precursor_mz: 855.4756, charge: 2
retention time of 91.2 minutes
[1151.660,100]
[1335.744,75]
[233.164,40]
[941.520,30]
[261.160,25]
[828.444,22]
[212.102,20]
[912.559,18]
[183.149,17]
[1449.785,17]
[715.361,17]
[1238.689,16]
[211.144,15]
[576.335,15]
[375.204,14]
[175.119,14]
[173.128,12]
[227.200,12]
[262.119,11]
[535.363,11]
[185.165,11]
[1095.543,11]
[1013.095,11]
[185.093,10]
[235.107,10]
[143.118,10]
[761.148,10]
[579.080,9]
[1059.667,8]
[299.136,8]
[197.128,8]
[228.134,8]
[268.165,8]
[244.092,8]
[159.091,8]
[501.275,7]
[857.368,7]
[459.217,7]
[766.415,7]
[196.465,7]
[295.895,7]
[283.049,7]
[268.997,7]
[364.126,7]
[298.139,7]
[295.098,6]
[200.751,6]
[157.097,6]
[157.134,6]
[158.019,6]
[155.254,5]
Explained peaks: int. PS-28 157.097; y1 175.119; int. PI-28 183.149; int. PS 185.093; int. PI 211.144; int. NP 212.102; a2 233.164; b2 261.160; int. FN 262.119; int. NPS 299.136; b3 375.204; y9^2+ 576.335; y5 715.361; y6 828.444; y7 941.520; y9 1151.660; y10 1238.689; y11 1335.744; y12 1449.785
Likeliest peptide: LFNPSPILIFYMVR (confident, 99%)
Modifications: none
Share of listed intensity explained: 63%
Cleavages seen: 8 of 13
From protein: Alpha-1,2-mannosyltransferase Alg9 (Alg9, Q9VBV8)
Residues: 145-158

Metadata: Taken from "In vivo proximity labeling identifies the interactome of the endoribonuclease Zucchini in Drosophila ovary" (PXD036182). The biological material was derived from Drosophila melanogaster. Sample details: material: ovary; genotype: transgenic Zucchini-TurboID; treatment: bait: Zucchini-TurboID; extract: streptavidin-enriched biotinylated peptides. Digestion was done with trypsin. Fragment spectra were generated by HCD and measured on Orbitrap Eclipse.